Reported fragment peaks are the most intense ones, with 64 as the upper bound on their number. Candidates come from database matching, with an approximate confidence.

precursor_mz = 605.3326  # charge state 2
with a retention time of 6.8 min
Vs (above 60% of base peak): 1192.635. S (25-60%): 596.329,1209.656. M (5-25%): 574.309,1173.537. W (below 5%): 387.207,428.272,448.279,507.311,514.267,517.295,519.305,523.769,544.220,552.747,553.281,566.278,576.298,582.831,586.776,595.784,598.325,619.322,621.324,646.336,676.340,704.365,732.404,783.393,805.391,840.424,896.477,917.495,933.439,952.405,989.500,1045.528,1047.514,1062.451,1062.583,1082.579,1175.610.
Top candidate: QK(cam)LHELQEK
Assignment confidence: 20%
Competing matches: (cam)-QKLHELQEK (5%); QKLH(cam)ELQEK (5%); something unlisted (70%)
Neutral mass: 1208.651 Da
What each peak is (best match):
1209.656 precursor
596.329 precursor-H2O²⁺
1045.528 b8-H2O
646.336 y5
783.393 y6
517.295 y4
523.769 b8-NH3²⁺
917.495 b7-NH3
896.477 y7
676.340 b5-NH3

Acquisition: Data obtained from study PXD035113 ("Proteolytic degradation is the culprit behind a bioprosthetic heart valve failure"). Sample organism: Homo sapiens. Protease used: trypsin. Instrument for these spectra: maXis.